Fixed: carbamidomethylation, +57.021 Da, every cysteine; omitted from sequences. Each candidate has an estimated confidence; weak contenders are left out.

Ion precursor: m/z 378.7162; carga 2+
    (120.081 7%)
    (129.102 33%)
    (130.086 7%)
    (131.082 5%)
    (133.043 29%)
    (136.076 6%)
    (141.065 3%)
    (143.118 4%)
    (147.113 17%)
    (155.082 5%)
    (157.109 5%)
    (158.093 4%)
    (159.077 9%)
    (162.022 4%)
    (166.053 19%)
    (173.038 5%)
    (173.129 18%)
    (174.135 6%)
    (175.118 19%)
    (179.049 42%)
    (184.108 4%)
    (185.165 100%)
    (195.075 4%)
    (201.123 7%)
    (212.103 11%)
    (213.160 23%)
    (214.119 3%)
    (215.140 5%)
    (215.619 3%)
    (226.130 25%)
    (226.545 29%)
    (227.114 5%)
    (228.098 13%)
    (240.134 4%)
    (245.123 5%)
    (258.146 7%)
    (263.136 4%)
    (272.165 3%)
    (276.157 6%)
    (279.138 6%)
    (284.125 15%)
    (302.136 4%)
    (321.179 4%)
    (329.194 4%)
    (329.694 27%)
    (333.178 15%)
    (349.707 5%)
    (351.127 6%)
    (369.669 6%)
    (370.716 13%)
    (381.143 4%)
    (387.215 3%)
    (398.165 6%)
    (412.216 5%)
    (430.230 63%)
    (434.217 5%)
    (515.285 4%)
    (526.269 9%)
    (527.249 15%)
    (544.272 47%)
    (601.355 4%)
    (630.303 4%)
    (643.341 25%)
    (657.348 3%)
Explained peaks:
- y1, 147.113
- y2, 276.157
- y3, 333.178
- y4, 430.230
- y4++, 215.619
- y5, 544.272
- y6, 643.341
- b2, 213.160
- y1-H2O, 129.102
- y1-NH3, 130.086
- y2-H2O, 258.146
- y4-H2O, 412.216
- y5-NH3, 527.249
- a2, 185.165
- int PG, 155.082
- int NP-CO, 184.108
- int NP, 212.103
- int VN, 214.119
- int PGE, 284.125
- int NPGE, 398.165
First choice: LVNPGEK
Probability correct: 99%
Also possible: none close
Molecular formula: C33H57N9O11; Precursor mass error: +0.1 ppm; Share of listed intensity explained: 51%; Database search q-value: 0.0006; Taxon: Fervidobacterium pennivorans; Measured neutral mass: 755.418 Da; Specificity: one end was not made by the enzyme; Order not shown by the fragments: none

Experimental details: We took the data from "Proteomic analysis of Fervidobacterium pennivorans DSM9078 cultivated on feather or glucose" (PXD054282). This one is from Fervidobacterium pennivorans DSM 9078. Recorded for this sample: strain: DSM 9078; genome: CP003260. The enzyme used for digestion was trypsin. Instrument used: Orbitrap Exploris 480.